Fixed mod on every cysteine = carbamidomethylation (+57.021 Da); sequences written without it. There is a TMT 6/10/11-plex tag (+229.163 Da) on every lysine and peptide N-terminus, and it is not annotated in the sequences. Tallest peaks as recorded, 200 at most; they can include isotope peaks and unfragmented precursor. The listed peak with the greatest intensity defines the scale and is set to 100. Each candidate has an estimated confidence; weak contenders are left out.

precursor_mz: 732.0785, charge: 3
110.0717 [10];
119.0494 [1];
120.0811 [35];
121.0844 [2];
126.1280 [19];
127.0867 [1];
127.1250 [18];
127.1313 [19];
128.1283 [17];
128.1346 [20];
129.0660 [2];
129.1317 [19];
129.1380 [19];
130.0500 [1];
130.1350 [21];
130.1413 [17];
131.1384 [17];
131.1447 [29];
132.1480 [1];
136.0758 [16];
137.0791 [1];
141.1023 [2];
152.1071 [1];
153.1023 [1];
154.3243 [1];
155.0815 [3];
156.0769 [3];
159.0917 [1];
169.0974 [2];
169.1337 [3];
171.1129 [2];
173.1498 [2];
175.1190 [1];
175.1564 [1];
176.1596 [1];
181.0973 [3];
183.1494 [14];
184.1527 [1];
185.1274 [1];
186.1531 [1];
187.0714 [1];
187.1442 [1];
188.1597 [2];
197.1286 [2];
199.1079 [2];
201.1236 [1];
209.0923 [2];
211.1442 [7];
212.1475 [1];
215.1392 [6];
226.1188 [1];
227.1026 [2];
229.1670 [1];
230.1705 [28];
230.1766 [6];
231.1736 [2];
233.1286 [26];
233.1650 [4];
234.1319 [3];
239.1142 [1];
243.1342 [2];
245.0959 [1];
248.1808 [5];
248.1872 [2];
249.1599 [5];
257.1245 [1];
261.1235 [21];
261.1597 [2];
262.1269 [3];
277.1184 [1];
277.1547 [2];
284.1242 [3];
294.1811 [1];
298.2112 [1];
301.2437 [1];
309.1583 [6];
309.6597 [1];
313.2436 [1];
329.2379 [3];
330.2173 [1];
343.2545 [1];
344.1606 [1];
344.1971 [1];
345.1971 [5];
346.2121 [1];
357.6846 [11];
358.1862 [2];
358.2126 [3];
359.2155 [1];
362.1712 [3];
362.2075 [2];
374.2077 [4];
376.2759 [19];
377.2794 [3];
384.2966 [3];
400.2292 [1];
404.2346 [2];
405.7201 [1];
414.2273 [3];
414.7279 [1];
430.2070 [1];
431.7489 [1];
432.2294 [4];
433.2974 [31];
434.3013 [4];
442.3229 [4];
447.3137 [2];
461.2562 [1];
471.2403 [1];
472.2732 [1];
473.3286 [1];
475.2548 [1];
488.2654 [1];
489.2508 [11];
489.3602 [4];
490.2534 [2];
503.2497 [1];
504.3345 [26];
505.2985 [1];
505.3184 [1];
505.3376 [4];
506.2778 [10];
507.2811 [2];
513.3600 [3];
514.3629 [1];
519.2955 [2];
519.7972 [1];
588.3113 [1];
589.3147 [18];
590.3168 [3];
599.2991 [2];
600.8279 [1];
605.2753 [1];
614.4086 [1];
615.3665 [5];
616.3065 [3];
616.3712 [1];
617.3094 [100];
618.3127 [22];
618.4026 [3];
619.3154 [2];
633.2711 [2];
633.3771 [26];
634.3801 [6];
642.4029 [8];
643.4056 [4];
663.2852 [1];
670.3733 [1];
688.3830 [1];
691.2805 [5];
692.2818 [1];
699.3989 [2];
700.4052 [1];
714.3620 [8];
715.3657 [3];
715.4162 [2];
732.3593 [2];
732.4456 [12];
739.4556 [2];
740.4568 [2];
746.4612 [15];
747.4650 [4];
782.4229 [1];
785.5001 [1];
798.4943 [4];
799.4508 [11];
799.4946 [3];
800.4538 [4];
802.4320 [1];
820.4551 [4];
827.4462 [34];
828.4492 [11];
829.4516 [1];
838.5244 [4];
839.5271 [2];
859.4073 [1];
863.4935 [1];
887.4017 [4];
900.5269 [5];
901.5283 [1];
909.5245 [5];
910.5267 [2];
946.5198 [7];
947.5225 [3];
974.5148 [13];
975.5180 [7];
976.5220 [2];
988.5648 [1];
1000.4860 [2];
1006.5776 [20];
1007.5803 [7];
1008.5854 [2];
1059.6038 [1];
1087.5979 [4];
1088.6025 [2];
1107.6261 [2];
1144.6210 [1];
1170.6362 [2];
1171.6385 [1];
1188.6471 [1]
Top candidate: DSGQPLFLTPYIEAGK (confident)
Elemental formula: C96[13C]8H162N20[15N]2O29
Precursor error: +2.3 ppm
Cleavages seen: 15 of 15
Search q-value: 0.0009
Protein: Probable serine carboxypeptidase CPVL (CPVL, Q9H3G5)
Residues: 38-53
Residues the ladder does not order: none
Explained peaks:
617.31 b4
120.08 F immonium
827.45 b6
433.30 y2
131.14 reporter
230.17 tag ion
504.33 y3
233.13 internal PY-CO
633.38 y4
618.31 b4 M+1
261.12 internal PY
130.14 reporter
128.13 reporter
1006.58 y7
129.14 reporter
129.13 reporter
376.28 y1
127.13 reporter
126.13 reporter
589.31 a4
127.13 reporter
131.14 reporter
128.13 reporter
130.14 reporter
136.08 Y immonium
746.46 y5
183.15 internal PL-CO
974.51 b7
828.45 b6 M+1
799.45 a6
489.25 b3
714.36 b5
975.52 b7 M+1
211.14 internal PL
1007.58 y7 M+1
946.52 a7
215.14 internal LT
634.38 y4 M+1
615.37 y4-H2O
345.20 b1
249.16 internal YI-CO
909.52 y6
1087.60 b8
505.34 y3 M+1
432.23 b2
747.47 y5 M+1
374.21 internal PYI
233.17 internal LF-CO
800.45 a6 M+1
434.30 y2 M+1
590.32 a4 M+1
947.52 a7 M+1
377.28 y1 M+1
362.17 internal TPY
358.21 internal PLF
181.10 internal TP-H2O
262.13 internal PY M+1
234.13 internal PY-CO M+1
715.37 b5 M+1
1170.64 b9-H2O
261.16 internal LF
121.08 F immonium M+1
231.17 tag ion M+1
362.21 internal FLT
171.11 internal TP-CO
243.13 internal IE
277.15 internal YI
619.32 b4 M+2
199.11 internal TP
1088.60 b8 M+1
490.25 b3 M+1
129.07 internal AG
910.53 y6 M+1
404.23 a2
599.30 b4-H2O
197.13 internal LT-H2O
1008.59 y7 M+2
976.52 b7 M+2
1107.63 y8
503.25 internal PYIE
1188.65 b9
1171.64 b9-H2O M+1
461.26 a3
184.15 internal PL-CO M+1
137.08 Y immonium M+1
226.12 internal QP
616.37 y4-H2O M+1
344.20 internal FLT-H2O
344.16 internal TPY-H2O
212.15 internal PL M+1
829.45 b6 M+2
1059.60 a8
471.24 b3-H2O
187.14 internal LT-CO
132.15 reporter M+1
359.22 internal PLF M+1
475.25 internal LTPY
988.56 y7-H2O

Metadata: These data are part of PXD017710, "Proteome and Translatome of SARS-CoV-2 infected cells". Organism of origin: Homo sapiens. Sample details: run type: fraction series; material: cells; fraction: 5. Digestion of the proteins employed trypsin. MS instrument: Q Exactive HF | fragmentation: HCD.